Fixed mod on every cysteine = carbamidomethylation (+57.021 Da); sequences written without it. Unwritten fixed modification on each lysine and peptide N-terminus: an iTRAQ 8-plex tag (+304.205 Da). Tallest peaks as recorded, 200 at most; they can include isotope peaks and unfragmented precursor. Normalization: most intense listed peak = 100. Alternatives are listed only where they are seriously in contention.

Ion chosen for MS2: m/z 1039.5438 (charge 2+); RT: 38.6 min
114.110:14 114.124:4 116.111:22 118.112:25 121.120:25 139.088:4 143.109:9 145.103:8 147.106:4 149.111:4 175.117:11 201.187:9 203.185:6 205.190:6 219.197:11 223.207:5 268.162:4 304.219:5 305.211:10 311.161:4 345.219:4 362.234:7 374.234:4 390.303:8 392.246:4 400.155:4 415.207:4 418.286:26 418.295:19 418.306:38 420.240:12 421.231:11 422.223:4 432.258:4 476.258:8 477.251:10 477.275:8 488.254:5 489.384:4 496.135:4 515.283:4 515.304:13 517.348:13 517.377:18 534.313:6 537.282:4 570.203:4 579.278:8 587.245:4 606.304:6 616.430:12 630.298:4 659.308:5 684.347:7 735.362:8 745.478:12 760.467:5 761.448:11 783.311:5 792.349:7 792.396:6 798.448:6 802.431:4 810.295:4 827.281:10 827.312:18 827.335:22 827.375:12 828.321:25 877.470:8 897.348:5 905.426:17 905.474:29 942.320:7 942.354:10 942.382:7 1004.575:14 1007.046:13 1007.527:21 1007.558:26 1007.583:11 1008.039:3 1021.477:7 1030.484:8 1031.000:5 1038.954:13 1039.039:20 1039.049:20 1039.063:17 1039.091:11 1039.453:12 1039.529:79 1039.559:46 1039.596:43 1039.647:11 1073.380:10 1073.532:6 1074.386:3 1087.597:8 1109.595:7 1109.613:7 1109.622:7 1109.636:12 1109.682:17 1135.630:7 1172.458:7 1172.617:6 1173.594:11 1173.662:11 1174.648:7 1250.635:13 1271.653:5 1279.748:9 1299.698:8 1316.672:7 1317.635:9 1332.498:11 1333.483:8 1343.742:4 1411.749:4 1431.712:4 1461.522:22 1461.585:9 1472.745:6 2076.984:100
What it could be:
1) GDEEGIPAVVIDM[Oxidation]SGLR, 90%
Mods: oxidation on M13; Elemental formula: C81[13C]7H148N23[15N]O31S; Theoretical neutral mass: 2077.0668 Da; Precursor error: +3.0 ppm; Protein's organism: Felis catus; Residues the ladder does not order: D2-E3, G5-A8, I11-M13, G15-L16
Fragment annotation: 118.112: tag reporter, 121.120: tag reporter, 116.111: tag reporter, 114.110: tag reporter, 1109.636: y11-64, 175.117: y1, 305.211: intact tag, 362.234: b1, 1073.532: b8, 606.304: b3, 792.396: y15-18(2+), 1172.617: b9, 1271.653: b10, 345.219: y3, 1343.742: y13, 432.258: y4

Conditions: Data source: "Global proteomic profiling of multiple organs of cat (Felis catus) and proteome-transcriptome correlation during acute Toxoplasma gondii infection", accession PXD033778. Sample species: Felis catus. Sample conditions: time: 7 days post-infection. Protease: trypsin. The mass spectrometer used for acquisition was TripleTOF 5600.